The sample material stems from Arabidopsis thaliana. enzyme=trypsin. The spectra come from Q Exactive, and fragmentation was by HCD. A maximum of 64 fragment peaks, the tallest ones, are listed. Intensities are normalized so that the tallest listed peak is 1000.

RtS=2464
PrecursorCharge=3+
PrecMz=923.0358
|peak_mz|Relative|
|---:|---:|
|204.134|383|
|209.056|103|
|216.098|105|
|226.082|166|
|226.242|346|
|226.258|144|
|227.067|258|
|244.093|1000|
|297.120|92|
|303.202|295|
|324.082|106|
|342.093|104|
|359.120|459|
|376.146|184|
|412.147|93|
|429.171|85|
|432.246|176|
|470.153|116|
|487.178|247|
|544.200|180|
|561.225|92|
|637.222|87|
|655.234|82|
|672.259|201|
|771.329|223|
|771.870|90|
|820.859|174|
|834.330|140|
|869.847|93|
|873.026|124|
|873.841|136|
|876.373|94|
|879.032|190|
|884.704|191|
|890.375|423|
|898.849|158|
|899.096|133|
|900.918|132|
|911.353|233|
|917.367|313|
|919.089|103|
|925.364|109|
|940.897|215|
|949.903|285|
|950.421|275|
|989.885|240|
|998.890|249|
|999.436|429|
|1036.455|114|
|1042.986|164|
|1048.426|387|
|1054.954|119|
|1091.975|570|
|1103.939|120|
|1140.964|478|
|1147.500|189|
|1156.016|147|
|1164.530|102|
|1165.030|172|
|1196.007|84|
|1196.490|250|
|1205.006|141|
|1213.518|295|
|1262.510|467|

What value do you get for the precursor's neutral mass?
2766.086 Da = 3 × (m/z − 1.00728).

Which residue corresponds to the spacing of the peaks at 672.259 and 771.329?
Taking the difference yields 99.070, in agreement with valine (V), residue mass 99.068.

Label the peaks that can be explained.
204.134,y2 +GK
303.202,y3 +V
432.246,y4 +E
834.330,y13²⁺
869.847,y14²⁺ +A
998.890,y16²⁺ +EE
1048.426,y17²⁺ +V
1140.964,y19²⁺ +GQ
1262.510,y21²⁺ +DQ
244.093,b2 +DQ
359.120,b3 +D
487.178,b4 +Q
544.200,b5 +G
672.259,b6 +Q
771.329,b7 +V
820.859,y14-H3PO4²⁺
925.364,y15-H2O²⁺
949.903,y16-H3PO4²⁺
989.885,y16-H2O²⁺
999.436,y17-H3PO4²⁺
1103.939,y18-NH3²⁺
1091.975,y19-H3PO4²⁺
1156.016,y20-H3PO4²⁺
1196.490,y20-NH3²⁺
1213.518,y21-H3PO4²⁺
226.082,b2-H2O
227.067,b2-NH3
342.093,b3-NH3
470.153,b4-NH3
655.234,b6-NH3
216.098,a2
890.375,precursor-H3PO4³⁺
917.367,precursor-NH3³⁺
429.171,internal-QDQG

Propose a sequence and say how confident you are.
DQDQGQVEEAS[+79.9663]M[+15.9949]ENQRNS[+79.9663]IEVGK (0.99)